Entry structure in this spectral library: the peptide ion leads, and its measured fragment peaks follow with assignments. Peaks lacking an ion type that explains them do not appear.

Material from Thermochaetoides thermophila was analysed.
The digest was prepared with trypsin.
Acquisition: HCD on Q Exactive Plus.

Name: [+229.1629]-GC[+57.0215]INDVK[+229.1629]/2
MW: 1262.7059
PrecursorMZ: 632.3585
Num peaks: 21
230.170 43 whole tag
259.196 3 a1
287.191 9 b1
376.275 29 y1
419.227 6 a2
447.221 17 b2
475.343 71 y2
532.311 10 a3
560.305 11 b3
590.370 9 y3
623.354 11 precursor-H2O 2+
623.848 22 precursor-NH3 2+
646.354 2 a4
674.349 12 b4
687.386 4 y4-NH3
704.413 20 y4
789.375 100 b5
817.500 10 y5
860.448 3 a6
888.443 19 b6
977.526 6 y6
Assignment confidence: 99%